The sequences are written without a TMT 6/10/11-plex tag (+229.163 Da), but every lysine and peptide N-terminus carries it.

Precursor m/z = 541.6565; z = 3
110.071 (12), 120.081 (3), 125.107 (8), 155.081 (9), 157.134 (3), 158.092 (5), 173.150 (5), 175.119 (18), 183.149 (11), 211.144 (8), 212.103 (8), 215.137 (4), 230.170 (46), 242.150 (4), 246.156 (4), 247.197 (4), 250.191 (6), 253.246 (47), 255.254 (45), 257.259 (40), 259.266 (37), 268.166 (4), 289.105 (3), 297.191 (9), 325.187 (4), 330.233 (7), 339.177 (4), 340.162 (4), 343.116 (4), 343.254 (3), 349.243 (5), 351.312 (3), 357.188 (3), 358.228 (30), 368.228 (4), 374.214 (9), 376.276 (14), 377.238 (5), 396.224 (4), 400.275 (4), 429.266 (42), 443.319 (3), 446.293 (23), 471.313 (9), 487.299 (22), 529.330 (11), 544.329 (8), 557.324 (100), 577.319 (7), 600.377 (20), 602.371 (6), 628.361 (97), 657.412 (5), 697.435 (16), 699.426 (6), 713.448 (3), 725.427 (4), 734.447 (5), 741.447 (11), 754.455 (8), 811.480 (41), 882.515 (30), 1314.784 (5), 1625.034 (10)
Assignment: QAQALAGGPLIQAR
Confidence: very strong
Modified residues: only the fixed ones
Chemical formula: C68[13C]4H124N21[15N]O20
Monoisotopic mass: 1621.9467 Da
Error: +0.6 ppm
Matched intensity: 61%
Bond coverage: 13 of 13
Precursor neutral mass: 1621.948 Da
Stretches of unproven order: none
Fragment ions:
int. GP 155.081
y1-NH3 158.092
y1 175.119
int. PL-CO 183.149
int. PL 211.144
int. GGP 212.103
whole tag 230.170
int. IQ 242.150
y2 246.156
int. GPL 268.166
int. GGPL 325.187
a1 330.233
y3-NH3 357.188
b1 358.228
y3 374.214
b2 429.266
y4 487.299
a3 529.330
b3 557.324
y5 600.377
b4 628.361
y6 697.435
a5 713.448
b5 741.447
y7 754.455
y8 811.480
y9 882.515

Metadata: Sample from Lathyrus oleraceus subsp. oleraceus. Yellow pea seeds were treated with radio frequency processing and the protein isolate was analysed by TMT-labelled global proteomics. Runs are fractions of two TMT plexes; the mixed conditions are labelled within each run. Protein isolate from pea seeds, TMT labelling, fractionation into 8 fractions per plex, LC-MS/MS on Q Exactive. Sample details: material: seed protein isolate. Cleavage enzyme: trypsin. Tandem mass spectra were obtained on Q Exactive.